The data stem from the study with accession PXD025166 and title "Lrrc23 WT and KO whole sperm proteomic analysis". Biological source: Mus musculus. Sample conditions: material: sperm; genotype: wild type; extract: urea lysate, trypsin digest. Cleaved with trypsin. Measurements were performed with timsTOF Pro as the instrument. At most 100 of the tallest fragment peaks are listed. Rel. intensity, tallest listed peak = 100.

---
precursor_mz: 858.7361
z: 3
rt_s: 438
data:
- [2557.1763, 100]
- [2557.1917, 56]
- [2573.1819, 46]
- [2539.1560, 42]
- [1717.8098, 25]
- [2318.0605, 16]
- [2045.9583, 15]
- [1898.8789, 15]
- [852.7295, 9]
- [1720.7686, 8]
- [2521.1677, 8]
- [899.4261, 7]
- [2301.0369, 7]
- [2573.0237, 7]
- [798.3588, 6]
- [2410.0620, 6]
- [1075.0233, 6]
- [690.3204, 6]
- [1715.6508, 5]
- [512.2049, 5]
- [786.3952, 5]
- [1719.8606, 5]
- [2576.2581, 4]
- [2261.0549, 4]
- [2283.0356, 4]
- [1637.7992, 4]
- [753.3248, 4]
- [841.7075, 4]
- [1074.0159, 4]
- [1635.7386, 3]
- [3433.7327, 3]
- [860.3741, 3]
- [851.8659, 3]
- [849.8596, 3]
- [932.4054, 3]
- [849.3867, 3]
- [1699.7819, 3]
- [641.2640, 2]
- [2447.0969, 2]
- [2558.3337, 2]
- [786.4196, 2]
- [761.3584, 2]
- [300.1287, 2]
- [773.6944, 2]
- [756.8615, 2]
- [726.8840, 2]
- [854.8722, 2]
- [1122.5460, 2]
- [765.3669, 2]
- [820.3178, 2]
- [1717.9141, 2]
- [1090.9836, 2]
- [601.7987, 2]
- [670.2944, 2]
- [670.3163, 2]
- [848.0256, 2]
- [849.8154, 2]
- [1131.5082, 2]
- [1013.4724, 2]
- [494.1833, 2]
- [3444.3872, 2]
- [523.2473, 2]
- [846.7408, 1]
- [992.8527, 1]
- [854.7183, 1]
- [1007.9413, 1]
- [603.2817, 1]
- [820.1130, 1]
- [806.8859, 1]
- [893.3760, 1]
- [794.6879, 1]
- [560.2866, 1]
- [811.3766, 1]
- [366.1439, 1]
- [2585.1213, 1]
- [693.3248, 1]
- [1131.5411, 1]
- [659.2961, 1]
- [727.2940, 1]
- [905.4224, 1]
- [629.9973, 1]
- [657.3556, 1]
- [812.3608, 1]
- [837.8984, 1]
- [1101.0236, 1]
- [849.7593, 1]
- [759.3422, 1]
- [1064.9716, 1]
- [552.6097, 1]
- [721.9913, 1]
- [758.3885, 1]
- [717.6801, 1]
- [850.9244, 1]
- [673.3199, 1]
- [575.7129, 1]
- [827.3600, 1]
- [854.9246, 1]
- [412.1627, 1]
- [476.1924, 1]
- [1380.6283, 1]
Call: QQGNTFTC(cam)SVLHEGLHNHHTEK
Estimated probability: 80%
Measured neutral mass: 2573.186 Da
Explained peaks: b5-NH3+ = 512.20 | b7-H2O+ = 759.34 | y6+ = 765.37 | parent-H2O+++ = 852.73 | y15++ = 899.43 | b16++ = 905.42 | y18++ = 1074.02 | b19-NH3++ = 1090.98 | y14+ = 1637.80 | y16+ = 1898.88 | y17+ = 2045.96 | y19+ = 2261.05 | y20-NH3+ = 2301.04 | y20+ = 2318.06 | b21-H2O+ = 2410.06